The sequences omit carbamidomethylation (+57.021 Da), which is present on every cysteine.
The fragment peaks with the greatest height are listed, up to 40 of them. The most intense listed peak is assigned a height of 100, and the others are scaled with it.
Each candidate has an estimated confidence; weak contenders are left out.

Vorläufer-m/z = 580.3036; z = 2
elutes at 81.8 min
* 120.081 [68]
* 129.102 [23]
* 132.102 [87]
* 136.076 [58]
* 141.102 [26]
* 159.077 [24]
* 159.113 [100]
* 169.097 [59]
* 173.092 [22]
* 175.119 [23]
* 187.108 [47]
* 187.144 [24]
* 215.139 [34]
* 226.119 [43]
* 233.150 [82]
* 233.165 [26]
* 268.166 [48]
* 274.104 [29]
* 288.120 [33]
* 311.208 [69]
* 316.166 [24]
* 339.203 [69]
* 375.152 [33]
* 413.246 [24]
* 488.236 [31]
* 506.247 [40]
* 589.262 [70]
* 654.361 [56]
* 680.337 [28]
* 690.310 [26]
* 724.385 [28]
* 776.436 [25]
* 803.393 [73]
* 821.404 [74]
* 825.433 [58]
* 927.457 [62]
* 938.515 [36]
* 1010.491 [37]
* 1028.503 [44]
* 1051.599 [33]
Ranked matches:
1. IGPAPAFTGDTI (85%)
Modifications: none
Precursor mass error: +0.5 ppm
Intensity explained: 66%
Bonds covered: 5 of 11
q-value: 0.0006
Protein match: Fibulin-2 (FBLN2, P98095)
Order taken from the database: I1-P3, P5-F7, T8-D10
Fragment matches:
* 120.081 [68] [imm(F)]
* 129.102 [23] [unassigned]
* 132.102 [87] [y1]
* 136.076 [58] [unassigned]
* 141.102 [26] [int(PA-CO)]
* 159.077 [24] [int(TG)]
* 159.113 [100] [unassigned]
* 169.097 [59] [int(PA)]
* 173.092 [22] [unassigned]
* 175.119 [23] [unassigned]
* 187.108 [47] [unassigned]
* 187.144 [24] [unassigned]
* 215.139 [34] [y2-H2O]
* 226.119 [43] [int(GPA)]
* 233.150 [82] [y2]
* 233.165 [26] [unassigned]
* 268.166 [48] [b3]
* 274.104 [29] [int(TGD)]
* 288.120 [33] [unassigned]
* 311.208 [69] [a4]
* 316.166 [24] [int(PAF)]
* 339.203 [69] [b4]
* 375.152 [33] [int(TGDT)]
* 413.246 [24] [unassigned]
* 488.236 [31] [y5-H2O]
* 506.247 [40] [y5]
* 589.262 [70] [int(PAFTGD)]
* 654.361 [56] [b7]
* 680.337 [28] [unassigned]
* 690.310 [26] [unassigned]
* 724.385 [28] [unassigned]
* 776.436 [25] [unassigned]
* 803.393 [73] [y8-H2O]
* 821.404 [74] [y8]
* 825.433 [58] [unassigned]
* 927.457 [62] [b10]
* 938.515 [36] [unassigned]
* 1010.491 [37] [b11-H2O]
* 1028.503 [44] [b11]
* 1051.599 [33] [unassigned]

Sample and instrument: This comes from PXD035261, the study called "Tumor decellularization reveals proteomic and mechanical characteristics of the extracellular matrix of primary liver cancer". The sample was prepared from Homo sapiens. The protease used was trypsin. Data were collected with HCD fragmentation on Orbitrap Fusion Lumos.